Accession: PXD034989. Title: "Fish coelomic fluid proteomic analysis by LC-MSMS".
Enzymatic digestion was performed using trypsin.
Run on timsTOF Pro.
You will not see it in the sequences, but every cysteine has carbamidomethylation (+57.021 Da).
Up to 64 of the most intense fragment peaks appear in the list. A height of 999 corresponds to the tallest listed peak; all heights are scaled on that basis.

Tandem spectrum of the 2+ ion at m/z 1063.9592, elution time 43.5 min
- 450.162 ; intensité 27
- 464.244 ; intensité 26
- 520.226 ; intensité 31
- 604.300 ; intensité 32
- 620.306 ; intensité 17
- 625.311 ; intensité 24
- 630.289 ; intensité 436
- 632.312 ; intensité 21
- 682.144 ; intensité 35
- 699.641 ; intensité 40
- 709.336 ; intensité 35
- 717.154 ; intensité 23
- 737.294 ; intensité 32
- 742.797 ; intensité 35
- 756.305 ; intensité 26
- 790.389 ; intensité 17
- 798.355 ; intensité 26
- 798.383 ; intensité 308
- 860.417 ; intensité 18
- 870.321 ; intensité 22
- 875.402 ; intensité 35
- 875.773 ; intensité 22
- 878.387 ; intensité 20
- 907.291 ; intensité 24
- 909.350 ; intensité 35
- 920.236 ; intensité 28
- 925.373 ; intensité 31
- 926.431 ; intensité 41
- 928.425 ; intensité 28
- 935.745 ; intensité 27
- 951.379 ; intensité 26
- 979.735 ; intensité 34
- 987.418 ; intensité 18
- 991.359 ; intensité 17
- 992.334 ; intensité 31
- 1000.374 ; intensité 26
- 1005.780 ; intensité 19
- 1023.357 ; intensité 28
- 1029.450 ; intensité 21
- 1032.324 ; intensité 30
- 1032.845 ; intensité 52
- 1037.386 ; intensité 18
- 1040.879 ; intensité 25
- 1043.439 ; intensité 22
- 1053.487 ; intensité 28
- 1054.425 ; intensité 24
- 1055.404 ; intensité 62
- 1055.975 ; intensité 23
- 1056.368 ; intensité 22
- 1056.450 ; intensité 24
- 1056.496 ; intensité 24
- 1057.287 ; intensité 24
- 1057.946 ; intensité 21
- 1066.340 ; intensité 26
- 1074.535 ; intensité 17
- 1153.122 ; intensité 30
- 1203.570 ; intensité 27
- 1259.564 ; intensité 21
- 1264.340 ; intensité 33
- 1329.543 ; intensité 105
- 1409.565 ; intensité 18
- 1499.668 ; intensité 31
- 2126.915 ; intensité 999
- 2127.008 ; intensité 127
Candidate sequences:
#1 YITCSENGEFQPAPPECK: 90%
PTMs: only the fixed ones; Calculated monoisotopic mass: 2125.9085 Da; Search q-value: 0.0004; Order not fixed by the main ion series: Y1-N7, P12-A13, P14-K18
Ion assignments:
ion	m/z
b4-H2O	520.226
y5	630.289
y7	798.383
b8	925.373
y8	926.431
b9-NH3	1037.386
b9	1054.425
y9-NH3	1056.496
y11	1259.564
b11	1329.543
b12-NH3	1409.565
prec	2126.915